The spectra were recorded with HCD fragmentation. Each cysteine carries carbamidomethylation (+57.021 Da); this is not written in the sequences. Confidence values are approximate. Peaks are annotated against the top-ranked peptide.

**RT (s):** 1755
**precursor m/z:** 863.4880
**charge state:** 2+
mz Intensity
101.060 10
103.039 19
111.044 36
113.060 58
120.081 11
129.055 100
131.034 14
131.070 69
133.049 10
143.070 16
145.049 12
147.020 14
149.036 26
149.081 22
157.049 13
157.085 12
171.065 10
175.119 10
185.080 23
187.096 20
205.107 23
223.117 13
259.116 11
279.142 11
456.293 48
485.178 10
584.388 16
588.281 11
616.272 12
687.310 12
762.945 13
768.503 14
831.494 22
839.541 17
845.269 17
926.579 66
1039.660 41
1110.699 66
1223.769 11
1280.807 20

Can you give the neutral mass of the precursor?
1724.961 Da, which is the difference m/z − 1.00728 multiplied by 2.

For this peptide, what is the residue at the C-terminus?
Arginine [R].

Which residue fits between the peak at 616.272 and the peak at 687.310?
For a gap of 71.038, the match is alanine (A), with residue mass 71.037.

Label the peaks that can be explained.
175.12  y1
456.29  y4
485.18  b6-H2O
584.39  y5
588.28  a7
616.27  b7
687.31  b8
762.95  y15++
768.50  y7
839.54  y8
926.58  y9
1039.66  y10
1110.70  y11
1223.77  y12
1280.81  y13

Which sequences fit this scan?
  SGGPM(ox)GLAISAALKPALR, probability 0.99

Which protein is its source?
Apolipoprotein F (APOF, Q13790), residues 233 to 250.

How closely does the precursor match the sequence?
Referenced to the computed m/z of 863.4876, the error is +0.4 ppm.